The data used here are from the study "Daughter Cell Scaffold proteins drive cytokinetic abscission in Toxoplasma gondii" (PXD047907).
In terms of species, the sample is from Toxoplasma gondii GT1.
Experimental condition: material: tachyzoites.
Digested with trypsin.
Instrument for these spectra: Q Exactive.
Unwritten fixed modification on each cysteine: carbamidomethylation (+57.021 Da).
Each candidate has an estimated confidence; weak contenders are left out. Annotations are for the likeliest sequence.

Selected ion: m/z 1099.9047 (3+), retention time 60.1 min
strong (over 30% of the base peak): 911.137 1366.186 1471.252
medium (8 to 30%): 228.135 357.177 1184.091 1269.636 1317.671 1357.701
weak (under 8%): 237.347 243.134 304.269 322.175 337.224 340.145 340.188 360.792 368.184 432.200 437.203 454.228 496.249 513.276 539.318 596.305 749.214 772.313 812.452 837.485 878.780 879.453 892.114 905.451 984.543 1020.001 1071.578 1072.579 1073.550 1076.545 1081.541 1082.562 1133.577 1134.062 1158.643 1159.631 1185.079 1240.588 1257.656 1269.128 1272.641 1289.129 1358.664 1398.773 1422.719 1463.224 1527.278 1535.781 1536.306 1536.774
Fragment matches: 432.200 [y3 +PCR]; 1073.550 [y8]; 1020.001 [y17^2]; 1076.545 [y18^2 +L]; 1133.577 [y19^2 +N]; 1184.091 [y20^2 +T]; 1269.128 [y22^2 +GI]; 1317.671 [y23^2 +P]; 1366.186 [y24^2 +P]; 1422.719 [y25^2 +L]; 1471.252 [y26^2 +P]; 1535.781 [y27^2 +E]; 228.135 [b2 +NI]; 357.177 [b3 +E]; 454.228 [b4 +P]; 1357.701 [y24-NH3^2]; 1527.278 [y27-NH3^2]; 340.145 [b3-NH3]; 437.203 [b4-NH3]; 243.134 [internal-IE]; 322.175 [internal-IEP-H2O]; 340.188 [internal-IEP]; 1269.636 [y22^2 iso1]
Sequence: NIEPLPPGITNLGNTCYLASVLQMLRPCR (confidence 0.90)
Molecular formula: C143H237N41O42S3
Monoisotopic mass: 3296.6832 Da
Intensity explained: 52%
Cleavages seen: 12 of 28
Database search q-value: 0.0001
From protein: Ubiquitin carboxyl-terminal hydrolase (TGGT1_311090, A0A125YG09)
Location: 108-136
Protein's organism: Toxoplasma gondii
Observed mass: 3296.692 Da